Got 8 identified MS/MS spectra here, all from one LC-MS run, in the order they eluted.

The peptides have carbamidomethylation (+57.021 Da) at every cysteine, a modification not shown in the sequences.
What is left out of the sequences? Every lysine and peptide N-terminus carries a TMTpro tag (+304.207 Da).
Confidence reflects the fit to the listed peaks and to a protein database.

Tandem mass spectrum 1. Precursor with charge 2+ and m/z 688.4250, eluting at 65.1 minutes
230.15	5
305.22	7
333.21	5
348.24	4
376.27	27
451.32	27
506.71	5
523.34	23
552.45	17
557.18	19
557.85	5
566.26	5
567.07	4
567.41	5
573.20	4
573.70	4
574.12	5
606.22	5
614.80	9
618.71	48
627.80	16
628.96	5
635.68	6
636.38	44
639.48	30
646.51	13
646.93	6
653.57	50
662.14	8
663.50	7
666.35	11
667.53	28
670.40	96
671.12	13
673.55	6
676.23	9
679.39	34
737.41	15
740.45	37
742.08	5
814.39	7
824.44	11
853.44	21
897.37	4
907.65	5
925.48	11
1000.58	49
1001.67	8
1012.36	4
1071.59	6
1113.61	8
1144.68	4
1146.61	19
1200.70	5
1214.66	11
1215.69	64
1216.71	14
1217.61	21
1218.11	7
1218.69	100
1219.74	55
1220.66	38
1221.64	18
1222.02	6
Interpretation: AFLTSTK
Estimated confidence: secure, 99%
Formula: C51[13C]14H108N10[15N]4O17
Calculated mass: 1374.8368 Da
Intensity explained: 31%
Interpreted peaks:
348.24  a1
376.27  b1
451.32  y1
523.34  b2
552.45  y2
636.38  b3
639.48  y3
679.39  precursor-H2O(2+)
737.41  b4
740.45  y4
824.44  b5
853.44  y5
907.65  b6-H2O
925.48  b6
1000.58  y6
1001.67  y6 iso1

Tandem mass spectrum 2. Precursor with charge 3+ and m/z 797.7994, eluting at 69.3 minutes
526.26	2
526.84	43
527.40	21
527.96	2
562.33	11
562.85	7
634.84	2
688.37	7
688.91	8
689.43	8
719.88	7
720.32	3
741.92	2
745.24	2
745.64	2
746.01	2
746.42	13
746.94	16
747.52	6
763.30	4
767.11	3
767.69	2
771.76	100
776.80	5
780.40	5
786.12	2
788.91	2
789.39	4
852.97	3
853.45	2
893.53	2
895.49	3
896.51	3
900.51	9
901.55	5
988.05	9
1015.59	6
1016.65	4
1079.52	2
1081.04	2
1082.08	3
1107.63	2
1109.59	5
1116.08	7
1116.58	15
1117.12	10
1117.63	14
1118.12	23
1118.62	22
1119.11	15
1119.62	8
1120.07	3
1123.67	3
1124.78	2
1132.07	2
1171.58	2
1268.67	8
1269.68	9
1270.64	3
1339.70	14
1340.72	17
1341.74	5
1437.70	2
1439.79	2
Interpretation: IKSDAPGVDVIGGNIATR
Estimated confidence: secure, 99%
Formula: C92[13C]14H181N25[15N]4O32
Calculated mass: 2390.3779 Da
Intensity explained: 46%
Interpreted peaks:
526.84  b4(2+)
562.33  b5(2+)
634.84  y13(2+)
688.37  y7
688.91  b8(2+)
746.42  b9(2+)
771.76  y16(2+)
900.51  y9
901.55  y9 iso1
988.05  y17(2+)
1015.59  y10
1016.65  y10 iso1
1123.67  b5
1124.78  b5 iso1
1171.58  y12
1268.67  y13
1339.70  y14

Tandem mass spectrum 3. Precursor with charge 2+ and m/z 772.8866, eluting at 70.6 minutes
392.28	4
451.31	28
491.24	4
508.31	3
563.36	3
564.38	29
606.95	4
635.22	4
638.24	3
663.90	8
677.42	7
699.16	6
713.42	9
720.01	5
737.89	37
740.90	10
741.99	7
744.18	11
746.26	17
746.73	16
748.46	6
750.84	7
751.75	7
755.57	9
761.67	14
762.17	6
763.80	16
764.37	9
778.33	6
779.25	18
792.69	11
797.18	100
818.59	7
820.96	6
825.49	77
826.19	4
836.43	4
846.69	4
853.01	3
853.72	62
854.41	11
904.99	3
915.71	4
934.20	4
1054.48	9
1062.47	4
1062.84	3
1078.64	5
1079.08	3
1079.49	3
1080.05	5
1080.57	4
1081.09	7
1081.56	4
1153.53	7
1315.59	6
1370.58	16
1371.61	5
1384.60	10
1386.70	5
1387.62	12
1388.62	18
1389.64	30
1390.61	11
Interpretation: SVFESWNTDR
Estimated confidence: probable, 90%
Formula: C62[13C]7H102N16[15N]2O22
Calculated mass: 1543.7592 Da
Intensity explained: 11%
Interpreted peaks:
392.28  b1
491.24  b2
638.24  b3
763.80  precursor-H2O(2+)
778.33  y6
836.43  b5-H2O
854.41  b5
1054.48  y8
1153.53  y9
1370.58  b9
1371.61  b9 iso1

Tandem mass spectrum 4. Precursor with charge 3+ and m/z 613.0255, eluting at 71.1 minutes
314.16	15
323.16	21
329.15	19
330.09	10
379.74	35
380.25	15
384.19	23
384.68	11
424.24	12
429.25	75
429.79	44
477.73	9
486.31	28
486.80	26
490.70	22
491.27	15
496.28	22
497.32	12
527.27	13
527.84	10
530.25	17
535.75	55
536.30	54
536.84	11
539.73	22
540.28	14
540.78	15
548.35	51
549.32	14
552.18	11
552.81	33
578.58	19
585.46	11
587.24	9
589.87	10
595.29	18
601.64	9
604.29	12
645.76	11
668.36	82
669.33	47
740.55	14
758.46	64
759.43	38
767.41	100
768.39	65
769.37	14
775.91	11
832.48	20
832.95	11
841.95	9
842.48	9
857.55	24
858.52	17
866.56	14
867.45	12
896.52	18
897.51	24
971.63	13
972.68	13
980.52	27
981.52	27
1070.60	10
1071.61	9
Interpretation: AATPLVNVVGDHALR
Estimated confidence: secure, 99%
Formula: C75[13C]7H138N22[15N]2O23
Calculated mass: 1836.0542 Da
Intensity explained: 54%
Interpreted peaks:
384.19  y7(2+)
429.25  b2-H2O or b6(2+)
486.31  b7(2+)
490.70  y9(2+)
496.28  y4
535.75  b8(2+)
540.28  y10(2+)
548.35  b3
549.32  b3 iso1
585.46  b9(2+)
668.36  y6
669.33  y6 iso1
758.46  b5
759.43  b5 iso1
767.41  y7
768.39  y7 iso1
775.91  b13(2+)
857.55  b6
858.52  b6 iso1
866.56  y8
971.63  b7
980.52  y9
1070.60  b8

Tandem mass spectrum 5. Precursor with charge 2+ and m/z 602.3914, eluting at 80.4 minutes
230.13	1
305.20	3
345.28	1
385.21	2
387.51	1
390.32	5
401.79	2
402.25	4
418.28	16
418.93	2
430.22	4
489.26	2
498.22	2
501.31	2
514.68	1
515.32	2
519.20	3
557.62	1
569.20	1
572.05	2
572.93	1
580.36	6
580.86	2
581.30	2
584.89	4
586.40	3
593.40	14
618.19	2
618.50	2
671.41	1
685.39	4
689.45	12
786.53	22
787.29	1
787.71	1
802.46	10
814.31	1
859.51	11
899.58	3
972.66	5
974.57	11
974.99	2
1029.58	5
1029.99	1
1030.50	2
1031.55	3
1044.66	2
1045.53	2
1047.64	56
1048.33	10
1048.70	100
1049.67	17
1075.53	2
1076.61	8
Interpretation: LTVALGLGR
Estimated confidence: secure, 99%
Formula: C48[13C]7H99N13[15N]2O14
Calculated mass: 1202.7671 Da
Intensity explained: 32%
Interpreted peaks:
385.21  y4-NH3
390.32  a1
402.25  y4
418.28  b1
498.22  y5-NH3
515.32  y5
519.20  b2
586.40  y6
593.40  precursor-H2O(2+)
618.50  b3
685.39  y7
689.45  b4
786.53  y8
802.46  b5
859.51  b6
972.66  b7
1029.58  b8

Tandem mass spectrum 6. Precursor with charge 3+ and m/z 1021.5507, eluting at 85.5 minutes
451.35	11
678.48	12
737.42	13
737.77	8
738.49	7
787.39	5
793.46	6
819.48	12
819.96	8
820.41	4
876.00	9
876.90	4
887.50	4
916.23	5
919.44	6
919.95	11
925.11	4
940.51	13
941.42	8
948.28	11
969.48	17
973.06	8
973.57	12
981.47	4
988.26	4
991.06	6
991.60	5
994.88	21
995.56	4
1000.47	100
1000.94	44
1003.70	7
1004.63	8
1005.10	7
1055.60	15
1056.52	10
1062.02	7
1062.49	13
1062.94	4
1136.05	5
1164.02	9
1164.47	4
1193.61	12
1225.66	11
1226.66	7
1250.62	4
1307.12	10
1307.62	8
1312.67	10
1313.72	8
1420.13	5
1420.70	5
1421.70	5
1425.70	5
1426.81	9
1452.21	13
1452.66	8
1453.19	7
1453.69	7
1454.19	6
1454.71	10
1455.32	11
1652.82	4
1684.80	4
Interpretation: KPM(+15.99)PNWGSDLSGIDFDNIK
Estimated confidence: secure, 99%
Formula: C119[13C]21H219N27[15N]6O40S
Calculated mass: 3061.6364 Da
Intensity explained: 36%
Interpreted peaks:
451.35  y1
678.48  y3
737.42  b1
793.46  y4
819.48  b9(2+)
876.00  b10(2+)
919.95  b11(2+)
940.51  y5
941.42  y5 iso1
948.28  b12(2+)
981.47  b3
995.56  b13-H2O(2+)
1004.63  b13(2+)
1055.60  y6
1056.52  y6 iso1
1062.49  b14(2+)
1136.05  b15(2+)
1164.02  y18(2+)
1225.66  y8
1226.66  y8 iso1
1250.62  b17(2+)
1307.12  b18(2+)
1312.67  y9
1313.72  y9 iso1
1425.70  y10
1684.80  y13

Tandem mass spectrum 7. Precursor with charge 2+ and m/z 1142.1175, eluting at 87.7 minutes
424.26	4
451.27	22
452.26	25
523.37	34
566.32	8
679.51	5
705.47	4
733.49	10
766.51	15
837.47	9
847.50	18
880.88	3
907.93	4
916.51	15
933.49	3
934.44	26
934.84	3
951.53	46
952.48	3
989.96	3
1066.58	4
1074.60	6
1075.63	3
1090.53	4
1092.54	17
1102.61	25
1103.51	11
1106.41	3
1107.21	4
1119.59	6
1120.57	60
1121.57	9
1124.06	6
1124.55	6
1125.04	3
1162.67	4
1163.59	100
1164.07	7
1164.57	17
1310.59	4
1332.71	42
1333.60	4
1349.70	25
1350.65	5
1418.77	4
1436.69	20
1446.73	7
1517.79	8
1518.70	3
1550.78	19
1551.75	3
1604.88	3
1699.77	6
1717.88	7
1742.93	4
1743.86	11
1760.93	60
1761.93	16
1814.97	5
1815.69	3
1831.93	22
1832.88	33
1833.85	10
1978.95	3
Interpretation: FAPLNSWPDNASLDK
Estimated confidence: secure, 99%
Formula: C92[13C]14H161N21[15N]4O30
Calculated mass: 2282.2192 Da
Intensity explained: 89%
Interpreted peaks:
424.26  a1
451.27  y1
452.26  b1
523.37  b2
566.32  y2
679.51  y3
705.47  a4
733.49  b4
766.51  y4
837.47  y5
847.50  b5
880.88  y13(2+)
916.51  b6-H2O
933.49  y6-H2O
934.44  b6
951.53  y6
952.48  y6 iso1
1066.58  y7
1092.54  a7
1102.61  b7-H2O
1103.51  b7-H2O iso1
1120.57  b7
1121.57  b7 iso1
1163.59  y8
1332.71  b9
1333.60  b9 iso1
1349.70  y9
1350.65  y9 iso1
1436.69  y10
1446.73  b10
1517.79  b11
1518.70  b11 iso1
1550.78  y11
1551.75  y11 iso1
1604.88  b12
1699.77  b13-H2O
1717.88  b13
1742.93  y13-H2O
1743.86  y13-NH3
1760.93  y13
1761.93  y13 iso1
1831.93  y14
1832.88  b14
1833.85  b14 iso1

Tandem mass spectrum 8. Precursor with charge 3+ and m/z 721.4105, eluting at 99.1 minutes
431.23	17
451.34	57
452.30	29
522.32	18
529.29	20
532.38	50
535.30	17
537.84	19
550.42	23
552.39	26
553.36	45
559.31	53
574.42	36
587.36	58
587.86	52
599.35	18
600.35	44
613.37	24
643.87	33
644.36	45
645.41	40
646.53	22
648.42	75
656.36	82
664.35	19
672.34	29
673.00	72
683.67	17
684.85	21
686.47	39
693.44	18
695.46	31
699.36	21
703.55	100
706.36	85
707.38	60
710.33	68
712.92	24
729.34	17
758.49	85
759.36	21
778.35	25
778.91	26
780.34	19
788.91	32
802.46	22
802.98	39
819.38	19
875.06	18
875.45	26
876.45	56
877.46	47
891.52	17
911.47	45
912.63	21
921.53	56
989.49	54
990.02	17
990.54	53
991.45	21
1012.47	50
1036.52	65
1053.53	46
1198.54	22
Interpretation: ALGVLSDGGVLGIFPEGTR
Estimated confidence: probable, 90%
Formula: C91[13C]7H161N23[15N]2O29
Calculated mass: 2161.2068 Da
Intensity explained: 22%
Interpreted peaks:
537.84  b9(2+)
559.31  y5
587.36  b10(2+)
644.36  b11(2+)
672.34  b12(2+)
706.36  y6
758.49  b5
802.46  b14(2+) or y7-NH3
819.38  y7
876.45  y8
989.49  y9

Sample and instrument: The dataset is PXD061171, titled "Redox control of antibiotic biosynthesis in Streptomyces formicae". Species of origin: Streptomyces formicae. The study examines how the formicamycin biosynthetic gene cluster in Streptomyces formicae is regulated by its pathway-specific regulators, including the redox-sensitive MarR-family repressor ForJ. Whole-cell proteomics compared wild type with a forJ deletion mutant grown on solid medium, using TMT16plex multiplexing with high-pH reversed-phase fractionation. Conditions of this sample: material: whole-cell biomass; medium: SFM agar; time: 5 days growth. enzyme=trypsin. Mass spectrometer Orbitrap Eclipse, fragmentation CID. Fragment m/z values are accurate only to about 0.5.